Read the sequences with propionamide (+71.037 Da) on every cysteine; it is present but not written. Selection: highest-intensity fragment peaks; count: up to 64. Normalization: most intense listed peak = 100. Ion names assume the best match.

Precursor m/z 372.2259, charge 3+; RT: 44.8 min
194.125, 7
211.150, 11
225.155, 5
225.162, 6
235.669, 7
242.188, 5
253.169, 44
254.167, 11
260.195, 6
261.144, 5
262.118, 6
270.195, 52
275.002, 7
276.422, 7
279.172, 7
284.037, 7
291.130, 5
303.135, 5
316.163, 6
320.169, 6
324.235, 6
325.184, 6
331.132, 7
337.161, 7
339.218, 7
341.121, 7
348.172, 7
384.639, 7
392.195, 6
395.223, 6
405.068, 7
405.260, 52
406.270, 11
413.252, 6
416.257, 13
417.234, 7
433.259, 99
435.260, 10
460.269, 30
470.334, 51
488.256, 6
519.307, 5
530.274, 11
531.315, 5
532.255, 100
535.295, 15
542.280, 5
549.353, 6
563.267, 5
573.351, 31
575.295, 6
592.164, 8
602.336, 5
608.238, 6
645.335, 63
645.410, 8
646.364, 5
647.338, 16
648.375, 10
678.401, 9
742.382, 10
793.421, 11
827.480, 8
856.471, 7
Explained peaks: y2 at 260.195, y4 at 470.334, y4++ at 235.669, b2 at 270.195, b3 at 433.259, b5 at 645.335, b6 at 742.382, y2-H2O at 242.188, y7-H2O at 827.480, b2-NH3 at 253.169, a3 at 405.260, int RY at 320.169
Ranked matches:
1. IRYPDPLIK, 0.90
Monoisotopic mass: 1113.6546 Da
Explained intensity: 43%
Bond coverage: 5 of 8
Order taken from the database: I1-R2, P4-D5, I8-K9

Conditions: This sample is of Homo sapiens origin. Conditions of this sample: material: cerebral cortex; clinical group: Alzheimer disease; extract: sarkosyl-insoluble fraction. Proteins were digested with trypsin. Source instrument: timsTOF Pro.